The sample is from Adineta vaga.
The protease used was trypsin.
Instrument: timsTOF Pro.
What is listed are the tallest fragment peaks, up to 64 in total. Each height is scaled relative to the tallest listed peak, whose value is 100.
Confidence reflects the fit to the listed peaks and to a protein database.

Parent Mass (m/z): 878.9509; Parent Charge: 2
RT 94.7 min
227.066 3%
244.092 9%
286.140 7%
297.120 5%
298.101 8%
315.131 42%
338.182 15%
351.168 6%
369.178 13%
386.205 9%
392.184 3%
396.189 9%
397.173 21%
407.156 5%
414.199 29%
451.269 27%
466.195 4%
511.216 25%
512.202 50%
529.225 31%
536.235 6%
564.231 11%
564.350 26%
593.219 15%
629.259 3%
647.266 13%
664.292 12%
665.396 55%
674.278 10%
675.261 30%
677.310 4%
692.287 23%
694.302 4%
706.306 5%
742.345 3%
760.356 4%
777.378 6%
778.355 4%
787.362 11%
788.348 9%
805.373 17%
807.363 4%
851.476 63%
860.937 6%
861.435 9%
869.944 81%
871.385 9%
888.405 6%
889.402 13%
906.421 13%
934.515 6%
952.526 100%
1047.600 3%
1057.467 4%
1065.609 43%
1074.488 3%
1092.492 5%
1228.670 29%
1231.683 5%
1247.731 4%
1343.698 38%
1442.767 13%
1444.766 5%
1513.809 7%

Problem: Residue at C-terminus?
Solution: Arginine, R.

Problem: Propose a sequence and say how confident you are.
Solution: QDAVDYLTWTLLYR (confident, 99%)

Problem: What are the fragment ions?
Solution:
m/z 952.526: y7
m/z 869.944: prec-H2O++
m/z 851.476: y6
m/z 665.396: y5
m/z 512.202: b5-NH3
m/z 1065.609: y8
m/z 315.131: b3
m/z 1343.698: y10
m/z 529.225: b5
m/z 675.261: b6-NH3
m/z 1228.670: y9
m/z 414.199: b4
m/z 451.269: y3
m/z 564.350: y4
m/z 511.216: b5-H2O
m/z 692.287: b6
m/z 397.173: b4-NH3
m/z 805.373: b7
m/z 338.182: y2
m/z 906.421: b8
m/z 1442.767: y11
m/z 889.402: b8-NH3
m/z 664.292: a6
m/z 787.362: b7-H2O
m/z 674.278: b6-H2O
m/z 396.189: b4-H2O
m/z 788.348: b7-NH3
m/z 386.205: a4
m/z 244.092: b2
m/z 298.101: b3-NH3
m/z 286.140: internal-DAV
m/z 1513.809: y12
m/z 888.405: b8-H2O
m/z 777.378: a7
m/z 934.515: y7-H2O
m/z 297.120: b3-H2O
m/z 1092.492: b9
m/z 1074.488: b9-H2O
m/z 227.066: b2-NH3
m/z 392.184: internal-DYL
m/z 1047.600: y8-H2O

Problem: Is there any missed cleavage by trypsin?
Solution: Count: 0.

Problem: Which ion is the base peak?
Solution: Ion y7 is the peak at m/z 952.526: the last 7 residues (TWTLLYR), charge 1+.